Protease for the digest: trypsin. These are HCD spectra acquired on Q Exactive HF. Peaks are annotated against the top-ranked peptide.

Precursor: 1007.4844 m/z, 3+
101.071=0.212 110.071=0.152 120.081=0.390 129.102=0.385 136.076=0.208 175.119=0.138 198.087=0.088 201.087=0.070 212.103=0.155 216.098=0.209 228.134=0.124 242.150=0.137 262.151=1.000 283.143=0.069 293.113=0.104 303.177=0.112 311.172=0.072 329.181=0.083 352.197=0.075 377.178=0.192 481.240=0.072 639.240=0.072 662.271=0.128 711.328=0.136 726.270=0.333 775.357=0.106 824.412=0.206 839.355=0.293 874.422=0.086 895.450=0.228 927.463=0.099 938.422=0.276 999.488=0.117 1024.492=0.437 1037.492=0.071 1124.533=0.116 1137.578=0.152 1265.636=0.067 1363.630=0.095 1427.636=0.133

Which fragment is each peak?
101.071 [imm. Q]; 110.071 [imm. H]; 175.119 [y1]; 198.087 [internal QS-18]; 201.087 [internal AE]; 216.098 [internal QS]; 242.150 [internal LQ]; 262.151 [y2]; 311.172 [internal LQS-18]; 329.181 [internal LQS]; 352.197 [b3]; 377.178 [y3]; 481.240 [b4]; 639.240 [y5]; 662.271 [y6-64]; 711.328 [b6]; 726.270 [y6]; 775.357 [y7-64]; 824.412 [b7]; 839.355 [y7]; 874.422 [y8-64]; 895.450 [b8]; 938.422 [y8]; 1024.492 [b9]; 1037.492 [y9]; 1124.533 [y10]; 1137.578 [b10]; 1265.636 [b11]; 1363.630 [y13-64]; 1427.636 [y13]

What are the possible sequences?
#1 TLHETELAELQSQISDTSVVLSM(ox)DN(deam)SR (prob. 0.99)